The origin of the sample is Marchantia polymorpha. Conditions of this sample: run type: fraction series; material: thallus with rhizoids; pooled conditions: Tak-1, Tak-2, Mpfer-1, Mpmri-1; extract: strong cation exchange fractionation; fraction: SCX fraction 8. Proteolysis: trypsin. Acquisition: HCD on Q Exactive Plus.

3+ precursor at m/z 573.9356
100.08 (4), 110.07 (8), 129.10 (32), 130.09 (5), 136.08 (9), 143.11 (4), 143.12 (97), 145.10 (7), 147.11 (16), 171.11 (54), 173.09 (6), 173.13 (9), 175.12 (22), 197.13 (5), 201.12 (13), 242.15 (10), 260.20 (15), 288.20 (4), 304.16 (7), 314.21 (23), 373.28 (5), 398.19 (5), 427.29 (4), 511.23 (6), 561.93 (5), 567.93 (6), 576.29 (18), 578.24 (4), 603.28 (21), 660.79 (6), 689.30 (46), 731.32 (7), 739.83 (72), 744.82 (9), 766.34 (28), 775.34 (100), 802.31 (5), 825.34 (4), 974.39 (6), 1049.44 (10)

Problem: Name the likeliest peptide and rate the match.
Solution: GLATGDRPTC(+57.02)DQC(+57.02)LR
Reliability: 0.99

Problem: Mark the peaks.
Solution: 143.12 -> a(2), 145.10 -> AT-CO internal, 171.11 -> b(2), 173.09 -> AT internal, 175.12 -> y(1), 242.15 -> b(3), 288.20 -> y(2), 567.93 -> parent-H2O+++, 576.29 -> y(4), 603.28 -> y(9)++, 660.79 -> y(10)++, 689.30 -> y(11)++, 739.83 -> y(12)++, 766.34 -> y(13)-H2O++, 775.34 -> y(13)++, 1049.44 -> y(8)